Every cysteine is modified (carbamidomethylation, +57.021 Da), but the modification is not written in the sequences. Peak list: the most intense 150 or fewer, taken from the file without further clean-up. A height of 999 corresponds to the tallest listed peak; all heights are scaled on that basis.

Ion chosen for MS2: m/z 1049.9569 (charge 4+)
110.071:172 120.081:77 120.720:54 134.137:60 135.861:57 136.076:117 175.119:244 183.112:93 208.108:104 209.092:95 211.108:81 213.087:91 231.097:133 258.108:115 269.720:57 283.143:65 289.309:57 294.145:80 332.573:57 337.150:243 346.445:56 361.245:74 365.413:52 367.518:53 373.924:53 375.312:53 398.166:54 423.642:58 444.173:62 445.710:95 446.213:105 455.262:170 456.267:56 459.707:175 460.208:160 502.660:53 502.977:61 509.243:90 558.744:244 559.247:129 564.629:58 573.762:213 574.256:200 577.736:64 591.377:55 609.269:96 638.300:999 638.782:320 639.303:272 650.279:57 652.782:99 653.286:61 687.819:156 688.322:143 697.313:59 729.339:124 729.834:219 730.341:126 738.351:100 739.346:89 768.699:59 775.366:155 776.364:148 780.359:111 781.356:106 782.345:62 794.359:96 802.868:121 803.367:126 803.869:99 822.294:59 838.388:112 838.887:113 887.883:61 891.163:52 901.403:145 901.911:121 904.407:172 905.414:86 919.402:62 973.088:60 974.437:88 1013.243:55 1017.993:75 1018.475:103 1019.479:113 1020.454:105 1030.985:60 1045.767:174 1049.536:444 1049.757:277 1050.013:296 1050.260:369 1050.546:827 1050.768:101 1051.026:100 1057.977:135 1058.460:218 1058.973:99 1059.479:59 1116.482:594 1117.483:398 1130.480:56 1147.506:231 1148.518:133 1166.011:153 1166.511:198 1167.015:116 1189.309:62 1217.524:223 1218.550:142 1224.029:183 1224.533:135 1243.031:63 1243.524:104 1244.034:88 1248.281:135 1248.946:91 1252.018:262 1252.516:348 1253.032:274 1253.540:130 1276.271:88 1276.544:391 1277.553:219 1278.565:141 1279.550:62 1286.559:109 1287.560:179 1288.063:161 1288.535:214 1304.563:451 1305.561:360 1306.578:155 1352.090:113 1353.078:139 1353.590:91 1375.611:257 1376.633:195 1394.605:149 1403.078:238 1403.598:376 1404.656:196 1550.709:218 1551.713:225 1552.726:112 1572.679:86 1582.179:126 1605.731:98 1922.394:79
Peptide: QPQENTTHVEEVTEAGDSEGEQSYFVSTPDEHPGGHDR picked at isotope +1, 0.90
Modified residues: none
Formula: C174H255N51O71
Monoisotopic mass: 4194.7911 Da
Share of listed intensity explained: 56%
Bonds covered: 13 of 37
Source protein: Synemin (SYNM, O15061)
Protein positions: 807-844
Species: Homo sapiens
Peak annotations:
  638.300 y6
  1116.482 y10
  1304.563 y12
  1117.483 y10 isotope
  1276.544 b11-NH3
  1305.561 y12 isotope
  1252.516 y23++ isotope
  638.782 b11-NH3++
  639.303 y6 isotope
  1252.018 y23++
  1375.611 b12-NH3
  558.744 y10++
  175.119 y1
  337.150 b3-NH3
  1147.506 b10-NH3
  1551.713 y14 isotope
  1217.524 y11
  1277.553 b11-NH3 isotope
  1550.709 y14
  573.762 b10-H2O++
  574.256 b10-NH3++
  1166.511 y21++ isotope
  1287.560 y24++
  459.707 b8-H2O++
  110.071 imm. H
  904.407 y8
  1288.063 y24++ isotope
  460.208 b8-H2O++ isotope
  687.819 b12-H2O++
  775.366 y7
  1166.011 y21++
  776.364 y7 isotope
  688.322 b12-H2O++ isotope
  1278.565 b11-NH3 2nd isotope
  1057.977 y19++
  231.097 TE internal
  1148.518 b10-NH3 isotope
  559.247 y10++ isotope
  803.367 b14-H2O++ isotope
  802.868 b14-H2O++
  136.076 imm. Y
  1167.015 y21++ 2nd isotope
  258.108 QE internal
  1019.479 b9-NH3 isotope
  838.887 b15-H2O++ isotope
  1352.090 y25++
  1552.726 y14 2nd isotope
  838.388 b15-H2O++
  1286.559 y12-H2O
  1020.454 y18-H2O++
  208.108 b2-H2O
  1243.524 y23-H2O++ isotope
  1018.475 b9-NH3
  738.351 b13-H2O++
  652.782 y12++
  803.869 b14-H2O++ 2nd isotope
  1605.731 b14-NH3
  609.269 y11++
  209.092 b2-NH3
  213.087 PD internal
  509.243 b9-H2O++
  1244.034 y23-H2O++ 2nd isotope
  905.414 y8 isotope
  1572.679 y29-NH3++
  120.081 imm. F
  1243.031 y23-H2O++
  919.402 b8-NH3
  782.345 b7-NH3
  444.173 EGEQ internal
  653.286 y12++ isotope

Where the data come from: The sample derives from Homo sapiens. Sample details: clinical group: histologically normal; time: adult; material: urinary bladder; extract: SDS-PAGE gel protein fractionation; method: gel fractionation, LTQ Orbitrap Elite; fraction: 05. The digestion used trypsin. Which fragmentation method? HCD.